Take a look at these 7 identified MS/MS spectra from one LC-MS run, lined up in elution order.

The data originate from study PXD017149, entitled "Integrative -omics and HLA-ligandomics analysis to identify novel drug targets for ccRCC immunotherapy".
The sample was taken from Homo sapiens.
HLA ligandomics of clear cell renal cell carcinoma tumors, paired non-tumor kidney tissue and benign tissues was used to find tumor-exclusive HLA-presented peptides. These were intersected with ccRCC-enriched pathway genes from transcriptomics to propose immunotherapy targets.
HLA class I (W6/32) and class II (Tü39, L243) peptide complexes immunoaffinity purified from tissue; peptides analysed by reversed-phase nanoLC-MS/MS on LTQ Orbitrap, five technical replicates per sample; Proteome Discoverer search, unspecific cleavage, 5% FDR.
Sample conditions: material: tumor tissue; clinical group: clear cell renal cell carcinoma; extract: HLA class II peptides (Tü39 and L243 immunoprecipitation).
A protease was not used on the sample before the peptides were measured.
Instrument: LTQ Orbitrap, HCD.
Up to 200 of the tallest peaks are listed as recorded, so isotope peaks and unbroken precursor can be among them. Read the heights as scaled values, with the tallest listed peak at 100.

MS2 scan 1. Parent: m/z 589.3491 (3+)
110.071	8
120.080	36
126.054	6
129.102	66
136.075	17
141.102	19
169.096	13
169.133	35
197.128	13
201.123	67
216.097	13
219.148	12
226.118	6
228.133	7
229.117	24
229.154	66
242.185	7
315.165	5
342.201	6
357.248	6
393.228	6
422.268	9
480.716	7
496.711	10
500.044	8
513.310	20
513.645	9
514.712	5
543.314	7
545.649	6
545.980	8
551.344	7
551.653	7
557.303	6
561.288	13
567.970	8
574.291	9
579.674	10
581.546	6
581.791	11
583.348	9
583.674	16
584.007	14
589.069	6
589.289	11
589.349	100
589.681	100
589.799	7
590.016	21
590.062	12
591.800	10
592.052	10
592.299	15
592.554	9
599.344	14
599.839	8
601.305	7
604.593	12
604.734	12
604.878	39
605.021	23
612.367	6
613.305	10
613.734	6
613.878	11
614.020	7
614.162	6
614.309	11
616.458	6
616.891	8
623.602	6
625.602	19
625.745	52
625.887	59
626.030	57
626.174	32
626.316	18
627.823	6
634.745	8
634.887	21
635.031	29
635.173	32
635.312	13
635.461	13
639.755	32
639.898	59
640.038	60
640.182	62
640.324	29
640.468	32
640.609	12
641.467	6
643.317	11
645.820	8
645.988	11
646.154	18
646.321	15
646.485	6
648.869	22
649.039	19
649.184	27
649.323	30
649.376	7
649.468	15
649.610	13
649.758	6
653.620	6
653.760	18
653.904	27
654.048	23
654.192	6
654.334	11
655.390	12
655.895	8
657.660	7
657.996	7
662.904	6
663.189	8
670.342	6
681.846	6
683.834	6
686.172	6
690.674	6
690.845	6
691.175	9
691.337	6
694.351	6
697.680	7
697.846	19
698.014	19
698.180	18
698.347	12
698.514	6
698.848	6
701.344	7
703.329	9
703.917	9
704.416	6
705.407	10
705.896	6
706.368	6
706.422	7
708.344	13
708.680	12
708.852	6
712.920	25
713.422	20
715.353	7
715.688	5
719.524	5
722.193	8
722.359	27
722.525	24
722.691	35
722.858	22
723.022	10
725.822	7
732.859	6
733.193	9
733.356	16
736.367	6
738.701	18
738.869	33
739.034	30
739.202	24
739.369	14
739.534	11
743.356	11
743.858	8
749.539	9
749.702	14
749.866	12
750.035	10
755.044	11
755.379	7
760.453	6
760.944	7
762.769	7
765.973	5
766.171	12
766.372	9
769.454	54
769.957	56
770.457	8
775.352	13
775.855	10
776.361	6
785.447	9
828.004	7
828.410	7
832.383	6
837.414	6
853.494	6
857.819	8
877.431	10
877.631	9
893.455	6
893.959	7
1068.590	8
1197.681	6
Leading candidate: DIIKVHFKNKADKPL
P(correct): 99%
Next best: n/a
Matched intensity: 26%
From protein: Coagulation factor V (F5, P12259)
Measured neutral mass: 1765.025 Da
Interpreted peaks: 110.071 -> immonium H, 120.080 -> immonium F, 201.123 -> a2, 229.117 -> b2, 229.154 -> y2, 342.201 -> b3, 357.248 -> y3, 393.228 -> y7++, 513.310 -> y13+++, 513.645 -> y13+++ isotope, 543.314 -> y5, 551.344 -> b5-H2O, 583.348 -> p-H2O+++, 583.674 -> p-NH3+++, 584.007 -> p-NH3+++ isotope, 589.349 -> p+++, 589.681 -> p+++ isotope, 590.016 -> p+++ 2nd isotope, 599.344 -> y10++, 599.839 -> y10++ isotope, 612.367 -> b10++, 648.869 -> y11++, 703.917 -> y12-H2O++, 704.416 -> y12-H2O++ isotope, 705.407 -> b12++, 706.422 -> b6, 712.920 -> y12++, 713.422 -> y12++ isotope, 760.453 -> b13-H2O++, 760.944 -> b13-NH3++, 769.454 -> b13++, 769.957 -> b13++ isotope, 770.457 -> b13++ 2nd isotope, 785.447 -> y7, 853.494 -> b7, 1197.681 -> y10

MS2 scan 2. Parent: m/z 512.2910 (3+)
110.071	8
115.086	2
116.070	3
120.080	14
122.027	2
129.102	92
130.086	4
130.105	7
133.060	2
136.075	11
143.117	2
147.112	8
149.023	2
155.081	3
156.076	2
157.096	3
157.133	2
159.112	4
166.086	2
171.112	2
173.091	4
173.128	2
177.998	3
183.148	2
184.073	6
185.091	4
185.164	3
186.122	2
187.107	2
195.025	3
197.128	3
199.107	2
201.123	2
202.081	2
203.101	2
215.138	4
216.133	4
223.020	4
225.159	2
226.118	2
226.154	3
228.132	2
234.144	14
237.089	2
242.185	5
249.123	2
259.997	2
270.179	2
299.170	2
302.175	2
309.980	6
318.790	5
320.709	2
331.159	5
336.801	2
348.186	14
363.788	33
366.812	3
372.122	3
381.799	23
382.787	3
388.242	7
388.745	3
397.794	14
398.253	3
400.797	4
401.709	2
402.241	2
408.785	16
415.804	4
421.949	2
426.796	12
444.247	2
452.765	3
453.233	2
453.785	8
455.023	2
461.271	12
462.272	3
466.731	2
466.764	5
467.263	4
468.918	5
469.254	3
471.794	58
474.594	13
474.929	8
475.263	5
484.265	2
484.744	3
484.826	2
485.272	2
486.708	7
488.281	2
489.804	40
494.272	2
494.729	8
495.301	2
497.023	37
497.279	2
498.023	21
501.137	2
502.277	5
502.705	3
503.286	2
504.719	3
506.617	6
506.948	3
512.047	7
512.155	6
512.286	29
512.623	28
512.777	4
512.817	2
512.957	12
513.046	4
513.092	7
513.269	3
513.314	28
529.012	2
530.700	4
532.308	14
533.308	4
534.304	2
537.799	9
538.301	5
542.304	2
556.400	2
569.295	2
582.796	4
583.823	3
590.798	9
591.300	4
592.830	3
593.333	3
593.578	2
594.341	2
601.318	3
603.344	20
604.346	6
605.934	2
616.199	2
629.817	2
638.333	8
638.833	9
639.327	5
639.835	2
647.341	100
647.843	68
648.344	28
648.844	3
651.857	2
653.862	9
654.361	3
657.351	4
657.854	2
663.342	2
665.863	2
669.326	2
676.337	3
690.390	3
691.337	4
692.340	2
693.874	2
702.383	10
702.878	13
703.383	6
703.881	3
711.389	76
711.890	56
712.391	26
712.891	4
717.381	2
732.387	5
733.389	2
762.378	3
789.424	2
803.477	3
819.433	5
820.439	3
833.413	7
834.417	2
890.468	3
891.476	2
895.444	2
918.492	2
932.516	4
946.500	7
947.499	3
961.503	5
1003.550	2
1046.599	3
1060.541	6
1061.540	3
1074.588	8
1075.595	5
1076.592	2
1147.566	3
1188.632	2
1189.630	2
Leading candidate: IKLREYEAALNSK
P(correct): 99%
Next best: n/a
Matched intensity: 54%
From protein: Lamin-B1 (LMNB1, P20700)
Measured neutral mass: 1533.851 Da
Interpreted peaks: 129.102 -> y1-H2O, 130.086 -> y1-NH3, 130.105 -> y1-H2O isotope, 136.075 -> immonium Y, 147.112 -> y1, 166.086 -> y3-NH3++, 216.133 -> y2-H2O, 225.159 -> b2-NH3, 234.144 -> y2, 242.185 -> b2, 299.170 -> internal-ALN, 302.175 -> y6++, 320.709 -> b5++, 331.159 -> y3-NH3, 348.186 -> y3, 402.241 -> b6++, 444.247 -> y4-NH3, 461.271 -> y4, 462.272 -> y4 isotope, 466.764 -> b7++, 467.263 -> b7++ isotope, 474.594 -> y12+++, 474.929 -> y12+++ isotope, 475.263 -> y12+++ 2nd isotope, 502.277 -> b8++, 506.617 -> p-NH3+++, 506.948 -> p-NH3+++ isotope, 512.286 -> p+++, 512.623 -> p+++ isotope, 512.957 -> p+++ 2nd isotope, 532.308 -> y5, 533.308 -> y5 isotope, 537.799 -> b9++, 538.301 -> b9++ isotope, 590.798 -> y10++, 591.300 -> y10++ isotope, 603.344 -> y6, 604.346 -> y6 isotope, 638.333 -> y11-H2O++, 638.833 -> y11-NH3++, 647.341 -> y11++, 647.843 -> y11++ isotope, 648.344 -> y11++ 2nd isotope, 648.844 -> y11++ 3rd isotope, 702.383 -> y12-H2O++, 702.878 -> y12-NH3++, 703.383 -> y12-NH3++ isotope, 703.881 -> y12-NH3++ 2nd isotope, 711.389 -> y12++, 711.890 -> y12++ isotope, 712.391 -> y12++ 2nd isotope, 712.891 -> y12++ 3rd isotope, 732.387 -> y7, 733.389 -> y7 isotope, 803.477 -> b6, 895.444 -> y8, 932.516 -> b7, 1003.550 -> b8, 1046.599 -> a9, 1074.588 -> b9, 1075.595 -> b9 isotope, 1076.592 -> b9 2nd isotope

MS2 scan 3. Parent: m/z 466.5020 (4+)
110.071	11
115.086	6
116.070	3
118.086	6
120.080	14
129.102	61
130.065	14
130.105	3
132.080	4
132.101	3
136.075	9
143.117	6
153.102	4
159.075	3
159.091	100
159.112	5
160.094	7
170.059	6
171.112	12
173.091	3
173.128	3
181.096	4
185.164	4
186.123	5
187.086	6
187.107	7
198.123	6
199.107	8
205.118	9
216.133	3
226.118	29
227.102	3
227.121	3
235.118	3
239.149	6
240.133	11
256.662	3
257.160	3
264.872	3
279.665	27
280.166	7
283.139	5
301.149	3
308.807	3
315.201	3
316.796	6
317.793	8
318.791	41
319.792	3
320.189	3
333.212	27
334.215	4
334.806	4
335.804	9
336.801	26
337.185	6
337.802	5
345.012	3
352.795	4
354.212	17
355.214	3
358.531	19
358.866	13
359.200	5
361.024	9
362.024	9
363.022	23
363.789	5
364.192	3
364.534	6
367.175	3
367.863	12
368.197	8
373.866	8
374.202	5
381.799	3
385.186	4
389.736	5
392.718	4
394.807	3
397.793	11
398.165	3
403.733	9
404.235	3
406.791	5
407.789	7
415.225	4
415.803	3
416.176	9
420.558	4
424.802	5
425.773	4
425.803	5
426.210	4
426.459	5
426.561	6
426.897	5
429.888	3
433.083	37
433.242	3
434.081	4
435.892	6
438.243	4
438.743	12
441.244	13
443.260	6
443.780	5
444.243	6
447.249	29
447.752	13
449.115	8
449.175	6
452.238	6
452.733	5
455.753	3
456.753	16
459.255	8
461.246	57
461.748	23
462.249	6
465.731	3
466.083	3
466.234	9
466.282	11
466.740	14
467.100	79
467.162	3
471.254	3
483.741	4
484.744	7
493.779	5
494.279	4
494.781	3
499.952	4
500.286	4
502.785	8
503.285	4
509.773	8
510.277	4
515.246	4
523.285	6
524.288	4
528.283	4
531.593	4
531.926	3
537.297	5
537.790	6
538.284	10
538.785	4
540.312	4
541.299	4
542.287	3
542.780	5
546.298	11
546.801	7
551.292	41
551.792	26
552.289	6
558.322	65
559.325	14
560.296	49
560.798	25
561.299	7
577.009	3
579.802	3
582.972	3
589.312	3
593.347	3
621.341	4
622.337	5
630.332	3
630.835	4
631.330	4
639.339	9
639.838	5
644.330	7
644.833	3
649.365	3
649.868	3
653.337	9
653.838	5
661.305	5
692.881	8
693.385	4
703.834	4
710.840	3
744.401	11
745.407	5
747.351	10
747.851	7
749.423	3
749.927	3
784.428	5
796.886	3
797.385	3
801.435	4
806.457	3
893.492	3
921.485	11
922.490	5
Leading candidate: DGKDVLRHPTWPQKSV
P(correct): 99%
Next best: n/a
Matched intensity: 44%
From protein: Collagen alpha-1(XVIII) chain (COL18A1, P39060)
Measured neutral mass: 1861.979 Da
Interpreted peaks: 110.071 -> immonium H, 118.086 -> y1, 159.091 -> immonium W, 160.094 -> immonium W isotope, 171.112 -> internal-PT-CO, 181.096 -> internal-PT-H2O, 186.123 -> internal-GK, 187.107 -> y2-H2O, 198.123 -> internal-PQ-CO, 199.107 -> internal-PT, 205.118 -> y2, 216.133 -> internal-KS, 226.118 -> internal-PQ, 227.121 -> internal-PQ isotope, 235.118 -> internal-HP, 257.160 -> internal-QK, 279.665 -> y5++, 280.166 -> y5++ isotope, 283.139 -> b3-H2O, 301.149 -> b3, 315.201 -> y3-H2O, 333.212 -> y3, 334.215 -> y3 isotope, 354.212 -> internal-PQK, 355.214 -> internal-PQK isotope, 364.192 -> y6-NH3++, 367.175 -> internal-PTW-H2O, 373.866 -> b10+++, 374.202 -> b10+++ isotope, 385.186 -> internal-PTW, 392.718 -> b7++, 398.165 -> b4-H2O, 416.176 -> b4, 435.892 -> b11+++, 441.244 -> internal-PQKS, 443.260 -> y4-H2O, 444.243 -> y4-NH3, 452.238 -> b8-H2O++, 452.733 -> b8-NH3++, 461.246 -> b8++, 461.748 -> b8++ isotope, 462.249 -> b8++ 2nd isotope, 509.773 -> b9++, 510.277 -> b9++ isotope, 515.246 -> b5, 540.312 -> y5-H2O, 541.299 -> y5-NH3, 551.292 -> b10-H2O++, 551.792 -> b10-H2O++ isotope, 552.289 -> b10-H2O++ 2nd isotope, 558.322 -> y5, 559.325 -> y5 isotope, 560.296 -> b10++, 560.798 -> b10++ isotope, 561.299 -> b10++ 2nd isotope, 644.330 -> b11-H2O++, 644.833 -> b11-H2O++ isotope, 653.337 -> b11++, 653.838 -> b11++ isotope, 744.401 -> y6, 745.407 -> y6 isotope, 784.428 -> b7, 893.492 -> a8, 921.485 -> b8, 922.490 -> b8 isotope

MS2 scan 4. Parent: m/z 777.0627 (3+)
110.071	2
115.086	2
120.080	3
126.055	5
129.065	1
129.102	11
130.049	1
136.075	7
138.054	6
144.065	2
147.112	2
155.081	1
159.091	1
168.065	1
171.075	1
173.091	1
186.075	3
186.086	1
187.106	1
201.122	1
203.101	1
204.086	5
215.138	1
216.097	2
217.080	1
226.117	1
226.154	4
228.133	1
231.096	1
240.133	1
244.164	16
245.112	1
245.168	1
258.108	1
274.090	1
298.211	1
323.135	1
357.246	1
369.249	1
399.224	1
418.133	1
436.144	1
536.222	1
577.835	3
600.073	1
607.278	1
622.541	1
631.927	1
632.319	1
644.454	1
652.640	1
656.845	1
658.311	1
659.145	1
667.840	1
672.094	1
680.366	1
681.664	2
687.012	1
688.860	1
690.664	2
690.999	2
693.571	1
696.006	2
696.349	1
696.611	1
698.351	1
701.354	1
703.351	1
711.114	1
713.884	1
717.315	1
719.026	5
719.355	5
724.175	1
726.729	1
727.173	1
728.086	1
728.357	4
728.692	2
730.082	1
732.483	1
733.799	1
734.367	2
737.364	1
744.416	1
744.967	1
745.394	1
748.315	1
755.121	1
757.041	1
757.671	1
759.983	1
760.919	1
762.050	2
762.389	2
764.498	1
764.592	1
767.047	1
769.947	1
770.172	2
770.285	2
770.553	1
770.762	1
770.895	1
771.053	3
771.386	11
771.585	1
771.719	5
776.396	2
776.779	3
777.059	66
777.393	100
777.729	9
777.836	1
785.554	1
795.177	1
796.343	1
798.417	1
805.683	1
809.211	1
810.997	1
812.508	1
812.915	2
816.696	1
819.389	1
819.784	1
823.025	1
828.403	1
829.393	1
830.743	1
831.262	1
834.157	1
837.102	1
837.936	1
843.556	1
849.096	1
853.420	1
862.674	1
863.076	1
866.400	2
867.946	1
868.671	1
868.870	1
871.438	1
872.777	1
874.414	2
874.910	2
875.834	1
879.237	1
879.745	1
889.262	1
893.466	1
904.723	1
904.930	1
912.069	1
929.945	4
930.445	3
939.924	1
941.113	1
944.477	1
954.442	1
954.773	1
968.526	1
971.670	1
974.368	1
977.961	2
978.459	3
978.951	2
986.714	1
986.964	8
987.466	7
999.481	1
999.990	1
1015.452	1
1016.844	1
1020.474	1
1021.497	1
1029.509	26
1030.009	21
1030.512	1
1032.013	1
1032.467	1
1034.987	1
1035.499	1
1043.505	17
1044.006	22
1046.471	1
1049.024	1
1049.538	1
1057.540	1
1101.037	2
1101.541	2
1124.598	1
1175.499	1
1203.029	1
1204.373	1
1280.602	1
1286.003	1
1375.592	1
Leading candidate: SQVMREWEEAERQAKNLPK
P(correct): 90%
Next best: n/a
Matched intensity: 52%
From protein: Amyloid-beta precursor protein (APP, P05067)
Measured neutral mass: 2328.166 Da
Interpreted peaks: 129.102 -> y1-H2O, 147.112 -> y1, 159.091 -> immonium W, 216.097 -> b2, 226.154 -> y2-H2O, 244.164 -> y2, 245.168 -> y2 isotope, 357.246 -> y3, 577.835 -> y10++, 771.053 -> p-H2O+++, 771.386 -> p-NH3+++, 771.719 -> p-NH3+++ isotope, 777.059 -> p+++, 777.393 -> p+++ isotope, 777.729 -> p+++ 2nd isotope, 929.945 -> b15++, 930.445 -> b15++ isotope, 977.961 -> b16-H2O++, 978.459 -> b16-NH3++, 986.964 -> b16++, 987.466 -> b16++ isotope, 999.481 -> y16-NH3++, 999.990 -> y16-NH3++ isotope, 1034.987 -> b17-NH3++, 1043.505 -> b17++, 1044.006 -> b17++ isotope, 1046.471 -> b8, 1049.024 -> y17-NH3++, 1057.540 -> y17++, 1175.499 -> b9, 1375.592 -> b11

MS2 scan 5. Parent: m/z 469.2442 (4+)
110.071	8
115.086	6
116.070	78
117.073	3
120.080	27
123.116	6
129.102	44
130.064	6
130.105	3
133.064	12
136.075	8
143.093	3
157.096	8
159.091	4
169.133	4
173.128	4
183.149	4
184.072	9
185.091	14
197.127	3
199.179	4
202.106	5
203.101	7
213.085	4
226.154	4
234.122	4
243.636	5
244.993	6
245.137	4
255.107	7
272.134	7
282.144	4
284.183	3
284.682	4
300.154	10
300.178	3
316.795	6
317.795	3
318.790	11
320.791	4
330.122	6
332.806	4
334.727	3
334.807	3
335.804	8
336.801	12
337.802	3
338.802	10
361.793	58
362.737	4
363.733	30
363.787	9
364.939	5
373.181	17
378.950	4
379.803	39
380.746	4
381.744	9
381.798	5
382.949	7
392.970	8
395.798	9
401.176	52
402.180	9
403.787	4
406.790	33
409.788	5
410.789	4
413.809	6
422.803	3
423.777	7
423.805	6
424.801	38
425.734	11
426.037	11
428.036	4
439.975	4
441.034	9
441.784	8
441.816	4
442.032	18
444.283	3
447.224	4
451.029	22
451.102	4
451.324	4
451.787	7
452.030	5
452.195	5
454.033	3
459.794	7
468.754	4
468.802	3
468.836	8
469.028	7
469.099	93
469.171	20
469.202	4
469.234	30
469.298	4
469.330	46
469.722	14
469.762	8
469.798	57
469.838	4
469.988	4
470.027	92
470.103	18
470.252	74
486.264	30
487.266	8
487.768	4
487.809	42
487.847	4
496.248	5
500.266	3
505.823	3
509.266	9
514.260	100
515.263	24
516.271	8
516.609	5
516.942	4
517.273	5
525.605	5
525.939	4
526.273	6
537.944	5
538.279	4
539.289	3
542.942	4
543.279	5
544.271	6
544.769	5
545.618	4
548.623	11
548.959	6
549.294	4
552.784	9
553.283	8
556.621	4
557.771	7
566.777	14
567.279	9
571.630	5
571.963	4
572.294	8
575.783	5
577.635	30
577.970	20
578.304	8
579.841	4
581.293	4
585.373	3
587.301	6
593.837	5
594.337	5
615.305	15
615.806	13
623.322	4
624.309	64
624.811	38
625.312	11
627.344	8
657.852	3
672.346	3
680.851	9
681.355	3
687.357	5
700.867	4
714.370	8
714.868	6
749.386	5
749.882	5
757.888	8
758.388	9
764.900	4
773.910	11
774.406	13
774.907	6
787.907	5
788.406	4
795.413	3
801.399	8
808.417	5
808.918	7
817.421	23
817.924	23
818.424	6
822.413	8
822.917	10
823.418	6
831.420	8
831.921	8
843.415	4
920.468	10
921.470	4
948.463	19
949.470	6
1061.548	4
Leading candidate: DRELISERWKNFPSP
P(correct): 99%
Next best: n/a
Matched intensity: 26%
From protein: Hemopexin (HPX, P02790)
Measured neutral mass: 1872.948 Da
Interpreted peaks: 116.070 -> y1, 117.073 -> y1 isotope, 120.080 -> immonium F, 159.091 -> immonium W, 185.091 -> y2-H2O, 203.101 -> y2, 255.107 -> b2-NH3, 272.134 -> b2, 282.144 -> y3-H2O, 300.154 -> y3, 373.181 -> a3, 401.176 -> b3, 402.180 -> b3 isotope, 447.224 -> y4, 486.264 -> a4, 487.266 -> internal-KNFP, 496.248 -> b4-H2O, 500.266 -> b8++, 514.260 -> b4, 515.263 -> b4 isotope, 525.605 -> b12+++, 525.939 -> b12+++ isotope, 526.273 -> b12+++ 2nd isotope, 615.305 -> y10-H2O++, 615.806 -> y10-H2O++ isotope, 624.309 -> y10++, 624.811 -> y10++ isotope, 625.312 -> y10++ 2nd isotope, 627.344 -> b5, 680.851 -> y11++, 681.355 -> y11++ isotope, 714.370 -> b6, 787.907 -> b12++, 788.406 -> b12++ isotope, 843.415 -> b7

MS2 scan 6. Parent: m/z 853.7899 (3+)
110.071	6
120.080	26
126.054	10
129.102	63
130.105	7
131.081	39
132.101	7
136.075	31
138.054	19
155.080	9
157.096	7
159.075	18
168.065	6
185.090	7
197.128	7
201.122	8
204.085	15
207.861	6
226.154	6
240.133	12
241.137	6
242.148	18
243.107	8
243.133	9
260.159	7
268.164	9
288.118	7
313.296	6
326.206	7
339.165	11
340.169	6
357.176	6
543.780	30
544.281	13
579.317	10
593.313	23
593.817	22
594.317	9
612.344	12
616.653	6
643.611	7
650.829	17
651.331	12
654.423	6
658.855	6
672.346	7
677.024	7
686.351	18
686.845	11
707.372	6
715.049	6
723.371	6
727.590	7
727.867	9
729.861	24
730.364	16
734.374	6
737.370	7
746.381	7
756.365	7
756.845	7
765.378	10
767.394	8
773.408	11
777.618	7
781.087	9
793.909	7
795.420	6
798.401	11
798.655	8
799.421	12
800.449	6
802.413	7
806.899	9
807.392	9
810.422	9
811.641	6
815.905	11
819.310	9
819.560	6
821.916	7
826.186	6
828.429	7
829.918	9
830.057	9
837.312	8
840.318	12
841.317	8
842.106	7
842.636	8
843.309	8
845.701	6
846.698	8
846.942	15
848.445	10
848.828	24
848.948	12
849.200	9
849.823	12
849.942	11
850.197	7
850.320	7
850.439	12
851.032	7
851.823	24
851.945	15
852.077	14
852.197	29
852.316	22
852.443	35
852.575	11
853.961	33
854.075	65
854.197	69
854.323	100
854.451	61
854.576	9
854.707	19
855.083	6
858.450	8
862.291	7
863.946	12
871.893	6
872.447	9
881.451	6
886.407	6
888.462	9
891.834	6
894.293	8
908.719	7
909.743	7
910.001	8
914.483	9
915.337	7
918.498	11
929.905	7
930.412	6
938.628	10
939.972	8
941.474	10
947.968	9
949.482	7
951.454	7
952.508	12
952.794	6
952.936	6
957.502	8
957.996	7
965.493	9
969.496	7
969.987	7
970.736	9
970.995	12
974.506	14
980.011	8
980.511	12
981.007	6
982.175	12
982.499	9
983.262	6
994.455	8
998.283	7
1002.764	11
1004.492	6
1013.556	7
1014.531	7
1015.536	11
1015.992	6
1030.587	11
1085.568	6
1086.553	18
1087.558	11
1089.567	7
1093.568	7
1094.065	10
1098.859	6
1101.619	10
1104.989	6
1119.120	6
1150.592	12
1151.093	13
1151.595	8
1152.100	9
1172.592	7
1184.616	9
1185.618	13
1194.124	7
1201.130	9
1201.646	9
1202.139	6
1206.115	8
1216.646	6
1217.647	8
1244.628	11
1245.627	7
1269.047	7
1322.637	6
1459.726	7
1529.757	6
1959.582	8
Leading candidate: SAPSLRPKDYEVDATLKSLNNQI
P(correct): 99%
Next best: n/a
Matched intensity: 20%
From protein: Collagen alpha-2(I) chain (COL1A2, P08123)
Measured neutral mass: 2558.348 Da
Interpreted peaks: 131.081 -> a2, 132.101 -> y1, 136.075 -> immonium Y, 159.075 -> b2, 242.148 -> y2-H2O, 243.133 -> y2-NH3, 260.159 -> y2, 288.118 -> internal-DAT, 357.176 -> y3-NH3, 612.344 -> b6, 672.346 -> b12++, 729.861 -> b13++, 730.364 -> b13++ isotope, 756.365 -> b14-H2O++, 765.378 -> b14++, 799.421 -> y7-NH3, 806.899 -> b15-H2O++, 815.905 -> b15++, 872.447 -> b16++, 952.508 -> b9, 965.493 -> y17-H2O++, 970.995 -> b18-H2O++, 974.506 -> y17++, 980.011 -> b18++, 980.511 -> b18++ isotope, 981.007 -> b18++ 2nd isotope, 1013.556 -> y9-NH3, 1030.587 -> y9, 1093.568 -> b20++, 1094.065 -> b20++ isotope, 1101.619 -> y10, 1150.592 -> b21++, 1151.093 -> b21++ isotope, 1151.595 -> b21++ 2nd isotope, 1152.100 -> b21++ 3rd isotope, 1201.130 -> y21++, 1206.115 -> b22-NH3++, 1216.646 -> y11, 1217.647 -> y11 isotope, 1244.628 -> b11, 1245.627 -> b11 isotope, 1529.757 -> b14

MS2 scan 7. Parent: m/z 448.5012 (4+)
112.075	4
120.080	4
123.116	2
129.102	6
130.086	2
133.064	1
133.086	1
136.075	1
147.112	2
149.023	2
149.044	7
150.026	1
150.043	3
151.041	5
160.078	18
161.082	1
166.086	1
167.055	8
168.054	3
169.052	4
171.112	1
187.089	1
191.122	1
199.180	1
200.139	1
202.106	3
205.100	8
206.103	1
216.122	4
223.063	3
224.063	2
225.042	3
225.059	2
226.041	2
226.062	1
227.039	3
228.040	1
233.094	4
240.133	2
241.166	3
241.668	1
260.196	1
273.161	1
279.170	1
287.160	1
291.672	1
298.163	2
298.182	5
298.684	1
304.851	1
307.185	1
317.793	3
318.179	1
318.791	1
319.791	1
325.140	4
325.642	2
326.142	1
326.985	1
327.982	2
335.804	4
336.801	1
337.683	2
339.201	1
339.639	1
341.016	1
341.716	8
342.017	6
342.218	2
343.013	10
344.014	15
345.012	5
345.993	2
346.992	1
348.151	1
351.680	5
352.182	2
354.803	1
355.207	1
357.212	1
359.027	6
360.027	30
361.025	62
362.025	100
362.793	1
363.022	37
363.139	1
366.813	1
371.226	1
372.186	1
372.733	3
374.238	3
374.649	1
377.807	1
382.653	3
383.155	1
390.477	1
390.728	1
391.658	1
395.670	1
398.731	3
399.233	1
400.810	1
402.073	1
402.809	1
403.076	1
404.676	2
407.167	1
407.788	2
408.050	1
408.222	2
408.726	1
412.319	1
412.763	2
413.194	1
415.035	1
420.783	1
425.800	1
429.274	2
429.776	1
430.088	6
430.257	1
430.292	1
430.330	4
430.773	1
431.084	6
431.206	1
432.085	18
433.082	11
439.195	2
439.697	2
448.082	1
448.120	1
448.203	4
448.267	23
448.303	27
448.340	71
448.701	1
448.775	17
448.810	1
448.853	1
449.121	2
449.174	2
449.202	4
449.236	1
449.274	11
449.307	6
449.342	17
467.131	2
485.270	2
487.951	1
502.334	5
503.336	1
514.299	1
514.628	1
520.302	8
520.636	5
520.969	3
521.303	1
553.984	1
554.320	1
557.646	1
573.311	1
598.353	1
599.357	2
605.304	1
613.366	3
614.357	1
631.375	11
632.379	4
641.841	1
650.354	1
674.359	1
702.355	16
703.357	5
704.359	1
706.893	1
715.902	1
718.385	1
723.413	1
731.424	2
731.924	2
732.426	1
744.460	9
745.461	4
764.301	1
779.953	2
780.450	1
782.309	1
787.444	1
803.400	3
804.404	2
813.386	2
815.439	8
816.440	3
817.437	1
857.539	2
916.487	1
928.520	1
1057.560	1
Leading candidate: MTPTRFAEIIEKNLK
P(correct): 90%
Next best: n/a
Matched intensity: 12%
From protein: Cytosol aminopeptidase (LAP3, P28838)
Measured neutral mass: 1789.976 Da
Interpreted peaks: 120.080 -> immonium F, 129.102 -> y1-H2O, 130.086 -> y1-NH3, 147.112 -> y1, 205.100 -> a2, 206.103 -> a2 isotope, 233.094 -> b2, 260.196 -> y2, 307.185 -> y5-H2O++, 357.212 -> y3-NH3, 372.733 -> y6++, 374.238 -> y3, 390.477 -> y13++++, 390.728 -> y13++++ isotope, 429.274 -> y7++, 429.776 -> y7++ isotope, 487.951 -> y12+++, 502.334 -> y4, 503.336 -> y4 isotope, 520.302 -> y13+++, 520.636 -> y13+++ isotope, 520.969 -> y13+++ 2nd isotope, 521.303 -> y13+++ 3rd isotope, 553.984 -> y14+++, 554.320 -> y14+++ isotope, 613.366 -> y5-H2O, 631.375 -> y5, 632.379 -> y5 isotope, 731.424 -> y12++, 731.924 -> y12++ isotope, 732.426 -> y12++ 2nd isotope, 744.460 -> y6, 745.461 -> y6 isotope, 779.953 -> y13++, 780.450 -> y13++ isotope, 857.539 -> y7